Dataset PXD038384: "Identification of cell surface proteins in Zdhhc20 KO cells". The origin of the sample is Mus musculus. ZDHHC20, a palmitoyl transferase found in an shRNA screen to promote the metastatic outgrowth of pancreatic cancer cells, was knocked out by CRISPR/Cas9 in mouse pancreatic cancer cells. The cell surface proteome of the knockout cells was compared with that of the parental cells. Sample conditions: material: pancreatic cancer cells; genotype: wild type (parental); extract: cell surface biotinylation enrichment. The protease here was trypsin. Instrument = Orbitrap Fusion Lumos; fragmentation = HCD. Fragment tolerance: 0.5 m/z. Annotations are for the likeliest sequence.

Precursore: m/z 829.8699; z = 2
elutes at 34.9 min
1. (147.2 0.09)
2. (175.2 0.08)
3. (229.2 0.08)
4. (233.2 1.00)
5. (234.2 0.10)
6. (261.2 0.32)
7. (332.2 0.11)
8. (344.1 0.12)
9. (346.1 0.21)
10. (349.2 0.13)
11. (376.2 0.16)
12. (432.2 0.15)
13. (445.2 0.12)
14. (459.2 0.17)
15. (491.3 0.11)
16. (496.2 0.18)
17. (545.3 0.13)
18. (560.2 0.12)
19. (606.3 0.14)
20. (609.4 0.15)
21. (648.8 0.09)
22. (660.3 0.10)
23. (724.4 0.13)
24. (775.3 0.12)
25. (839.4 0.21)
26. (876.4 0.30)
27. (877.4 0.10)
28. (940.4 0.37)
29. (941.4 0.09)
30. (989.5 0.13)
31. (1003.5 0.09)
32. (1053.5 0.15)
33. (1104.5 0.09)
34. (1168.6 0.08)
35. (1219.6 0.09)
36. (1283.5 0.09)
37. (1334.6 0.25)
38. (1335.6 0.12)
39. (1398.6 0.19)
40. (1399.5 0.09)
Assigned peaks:
| m/z | ion |
|---|---|
| 147.2 | y1 |
| 229.2 | y2-NH3 |
| 233.2 | a2 |
| 261.2 | b2 |
| 332.2 | y3-NH3 |
| 349.2 | y3 |
| 376.2 | b3 |
| 491.3 | b4 |
| 496.2 | y4 |
| 606.3 | b5 |
| 609.4 | y5 |
| 724.4 | y6 |
| 839.4 | y7 |
| 940.4 | y8 |
| 941.4 | y8 isotope |
| 1053.5 | y9 |
| 1168.6 | y10 |
| 1283.5 | y11 |
| 1398.6 | y12 |
| 1399.5 | y12 isotope |
ID: FLDDDLTDDIM(ox)CVK (near certain)
Calculated mass: 1657.7215 Da; Explained intensity: 59%; Observed mass: 1657.725 Da; Residues the ladder does not order: F1-L2, C12-V13